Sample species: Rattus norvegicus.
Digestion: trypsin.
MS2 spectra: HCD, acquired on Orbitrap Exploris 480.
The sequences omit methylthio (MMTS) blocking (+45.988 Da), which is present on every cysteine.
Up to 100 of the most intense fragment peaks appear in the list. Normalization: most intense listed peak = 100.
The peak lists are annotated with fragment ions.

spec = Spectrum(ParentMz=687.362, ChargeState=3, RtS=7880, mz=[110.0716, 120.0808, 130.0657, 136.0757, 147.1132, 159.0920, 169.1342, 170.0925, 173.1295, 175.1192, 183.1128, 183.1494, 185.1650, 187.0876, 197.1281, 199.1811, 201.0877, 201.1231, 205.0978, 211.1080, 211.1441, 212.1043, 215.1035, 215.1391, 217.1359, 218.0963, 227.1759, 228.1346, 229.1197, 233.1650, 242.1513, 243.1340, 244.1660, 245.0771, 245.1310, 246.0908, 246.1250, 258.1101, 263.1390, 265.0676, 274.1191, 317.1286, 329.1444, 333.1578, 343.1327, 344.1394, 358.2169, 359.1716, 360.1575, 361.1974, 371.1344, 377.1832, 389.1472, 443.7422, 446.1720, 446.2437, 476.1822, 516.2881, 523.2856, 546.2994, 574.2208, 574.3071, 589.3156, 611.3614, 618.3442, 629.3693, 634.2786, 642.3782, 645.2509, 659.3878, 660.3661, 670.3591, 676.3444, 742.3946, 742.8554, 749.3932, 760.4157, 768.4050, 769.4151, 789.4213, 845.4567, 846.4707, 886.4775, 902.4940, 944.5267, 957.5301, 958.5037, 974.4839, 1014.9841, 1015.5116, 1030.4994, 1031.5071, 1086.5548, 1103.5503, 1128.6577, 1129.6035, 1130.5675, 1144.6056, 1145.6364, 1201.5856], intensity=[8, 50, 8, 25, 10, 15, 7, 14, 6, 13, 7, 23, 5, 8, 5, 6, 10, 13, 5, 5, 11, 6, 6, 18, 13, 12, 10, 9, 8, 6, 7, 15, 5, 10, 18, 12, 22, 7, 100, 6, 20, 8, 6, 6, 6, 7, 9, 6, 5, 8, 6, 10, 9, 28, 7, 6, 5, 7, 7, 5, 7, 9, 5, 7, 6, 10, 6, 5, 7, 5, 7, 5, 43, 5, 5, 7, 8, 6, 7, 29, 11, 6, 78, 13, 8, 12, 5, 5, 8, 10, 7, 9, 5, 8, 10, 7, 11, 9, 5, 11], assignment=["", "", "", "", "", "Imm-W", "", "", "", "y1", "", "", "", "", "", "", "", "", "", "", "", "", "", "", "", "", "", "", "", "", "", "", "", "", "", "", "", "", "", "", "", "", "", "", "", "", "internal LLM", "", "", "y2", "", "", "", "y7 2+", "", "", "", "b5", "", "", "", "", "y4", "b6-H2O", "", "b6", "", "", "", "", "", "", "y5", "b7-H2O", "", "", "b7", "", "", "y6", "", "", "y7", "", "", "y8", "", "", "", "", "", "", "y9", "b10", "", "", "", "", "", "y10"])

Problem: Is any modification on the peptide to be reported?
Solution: No, none.

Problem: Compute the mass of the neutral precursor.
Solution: Take the m/z, subtract 1.00728, multiply what remains by 3, and you get 2059.064 Da.

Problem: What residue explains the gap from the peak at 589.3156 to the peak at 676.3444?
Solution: Observed difference: 87.0288. Matching residue: serine (S). Residue mass: 87.0320.

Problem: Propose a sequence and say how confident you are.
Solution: MGTLLLMVDEAPLSVEWR, probability 0.99

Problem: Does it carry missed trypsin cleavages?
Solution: No.

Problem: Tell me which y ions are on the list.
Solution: y1, y2, y4, y5, y6, y7, y8, y9 and y10.

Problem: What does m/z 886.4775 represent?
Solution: At m/z 886.4775: y7, corresponding to the last 7 residues (PLSVEWR), charge 1+.

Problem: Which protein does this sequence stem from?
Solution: Geranylgeranyl transferase type-2 subunit alpha (Rabggta, Q08602), residues 271 to 288.